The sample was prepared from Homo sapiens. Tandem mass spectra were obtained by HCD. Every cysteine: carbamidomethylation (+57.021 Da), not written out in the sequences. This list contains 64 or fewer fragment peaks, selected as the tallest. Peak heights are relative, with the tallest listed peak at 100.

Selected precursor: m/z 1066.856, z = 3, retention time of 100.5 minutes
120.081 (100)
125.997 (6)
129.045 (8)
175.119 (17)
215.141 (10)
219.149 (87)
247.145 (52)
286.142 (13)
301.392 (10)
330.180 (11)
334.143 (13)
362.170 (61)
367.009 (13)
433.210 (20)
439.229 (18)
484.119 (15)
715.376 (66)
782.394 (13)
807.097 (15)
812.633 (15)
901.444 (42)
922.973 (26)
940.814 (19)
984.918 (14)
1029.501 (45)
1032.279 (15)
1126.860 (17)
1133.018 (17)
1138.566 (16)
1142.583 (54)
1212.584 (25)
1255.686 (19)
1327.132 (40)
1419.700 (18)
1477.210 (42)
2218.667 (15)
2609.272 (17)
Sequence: FVDALTEFGIFSEEDKDIIQADYLYTR
ID confidence: good
Chemical formula: C147H216N32O48
Calculated monoisotopic mass: 3197.5445 Da
Matched intensity: 67%
Cleavages seen: 12 of 26
Organism: Homo sapiens
Neutral mass: 3197.546 Da
Order taken from the database: F1-V2, T6-F8, G9-D17, A21-D22, Y23-L24, Y25-T26
Peak labels: 120.081 F immonium | 219.149 a2 | 715.376 y5 | 362.170 b3 | 1142.583 y9 | 247.145 b2 | 1029.501 y8 | 901.444 y7 | 1327.132 y22(2+) | 433.210 b4 | 1255.686 y10 | 439.229 y3 | 175.119 y1 | 1138.566 y19(2+) | 334.143 internal EFG | 286.142 internal VDA | 215.141 internal LT